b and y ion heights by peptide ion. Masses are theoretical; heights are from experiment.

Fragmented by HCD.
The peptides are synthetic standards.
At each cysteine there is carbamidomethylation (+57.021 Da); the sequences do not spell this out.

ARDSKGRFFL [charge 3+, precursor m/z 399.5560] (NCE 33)
132.102[23] (y1)
172.090[1] (b3(2+))
228.146[14] (b2)
279.170[6] (y2)
343.172[97] (b3)
386.215[26] (b7(2+))
427.748[7] (y7(2+))
430.204[16] (b4)
459.749[13] (b8(2+))
485.261[1] (y8(2+))
533.283[11] (b9(2+))
558.299[4] (b5)
563.312[1] (y9(2+))
582.340[4] (y4)
615.321[1] (b6)
639.361[100] (y5)
767.456[5] (y6)

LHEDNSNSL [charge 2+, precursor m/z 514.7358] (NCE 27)
132.102[52] (y1)
219.134[96] (y2)
251.150[39] (b2)
305.135[3] (b5(2+))
333.177[4] (y3)
348.651[7] (b6(2+))
380.193[15] (b3)
405.672[15] (b7(2+))
420.209[1] (y4)
449.188[100] (b8(2+))
495.220[12] (b4)
609.263[38] (b5)
696.295[49] (b6)
810.338[84] (b7)
897.370[49] (b8)
915.380[2] (y8)

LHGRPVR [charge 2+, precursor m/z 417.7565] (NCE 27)
175.119[100] (y1)
251.150[79] (b2)
281.166[8] (b5(2+))
292.685[17] (y5(2+))
308.172[4] (b3)
361.214[72] (y6(2+))
371.240[37] (y3)
464.273[21] (b4)
584.363[41] (y5)
660.394[59] (b6)

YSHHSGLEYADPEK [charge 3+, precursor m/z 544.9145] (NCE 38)
147.113[25] (y1)
187.108[3] (y3(2+))
251.103[3] (b2)
276.155[10] (y2)
335.141[7] (b6(2+))
373.208[100] (y3)
388.162[10] (b3)
391.683[5] (b7(2+))
456.204[14] (b8(2+))
488.235[12] (y4)
525.220[10] (b4)
559.272[22] (y5)
612.253[2] (b5)
669.274[16] (b6)
722.336[14] (y6)
782.358[7] (b7)
851.378[6] (y7)
911.401[9] (b8)

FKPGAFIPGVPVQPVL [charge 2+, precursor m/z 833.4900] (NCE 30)
132.102[1] (y1)
231.170[15] (y2)
276.171[9] (b2)
328.223[100] (y3)
456.282[7] (y4)
501.282[3] (b5)
507.792[1] (b10(2+))
556.319[4] (b11(2+))
605.853[1] (b12(2+))
648.350[4] (b6)
652.403[16] (y6)
669.882[4] (b13(2+))
718.408[2] (b14(2+))
751.471[1] (y7)
761.434[33] (b7)
858.487[3] (b8)
905.545[12] (y9)
915.509[3] (b9)
1014.577[55] (b10)
1111.630[2] (b11)
1210.698[14] (b12)
1338.757[35] (b13)
1390.809[1] (y14)

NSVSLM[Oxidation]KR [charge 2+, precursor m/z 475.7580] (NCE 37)
175.119[47] (y1)
202.082[47] (b2)
301.151[14] (b3)
418.737[13] (y7(2+))
563.333[18] (y4)
650.365[100] (y5)
749.434[28] (y6)

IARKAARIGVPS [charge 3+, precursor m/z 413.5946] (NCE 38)
106.050[1] (y1)
185.128[3] (b2)
203.103[60] (y2)
270.684[1] (b5(2+))
306.203[1] (b6(2+))
341.230[6] (b3)
384.254[28] (b7(2+))
440.796[4] (b8(2+))
469.306[100] (b9(2+))
518.841[25] (b10(2+))
540.362[6] (b5)
563.346[4] (y11(2+))
611.399[2] (b6)
699.415[1] (y7)
880.584[1] (b8)
898.547[1] (y9)
937.605[5] (b9)

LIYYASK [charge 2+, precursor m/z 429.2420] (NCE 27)
147.113[3] (y1)
227.175[15] (b2)
234.145[13] (y2)
305.182[18] (y3)
316.158[1] (y5(2+))
372.700[1] (y6(2+))
390.239[1] (b3)
468.245[14] (y4)
631.309[100] (y5)
744.393[17] (y6)

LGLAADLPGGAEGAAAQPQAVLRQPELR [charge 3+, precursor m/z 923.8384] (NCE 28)
171.113[1] (b2)
175.119[1] (y1)
284.197[7] (b3)
288.203[3] (y2)
355.234[5] (b4)
426.271[3] (b5)
456.275[1] (y7(2+))
514.298[1] (y4)
541.298[17] (b6)
642.357[1] (y5)
653.883[2] (y11(2+))
654.382[13] (b7)
717.912[1] (y12(2+))
751.435[1] (b8)
753.431[1] (y13(2+))
788.950[1] (y14(2+))
808.456[1] (b9)
824.468[1] (y15(2+))
852.979[5] (y16(2+))
865.478[1] (b10)
917.500[3] (y17(2+))
936.515[1] (b11)
953.019[2] (y18(2+))
981.529[3] (y19(2+))
1010.040[6] (y20(2+))
1058.567[100] (y21(2+))
1065.557[1] (b12)
1115.109[9] (y22(2+))
1172.622[11] (y23(2+))
1208.141[8] (y24(2+))
1243.659[3] (y25(2+))
1300.201[1] (y26(2+))
1328.712[1] (y27(2+))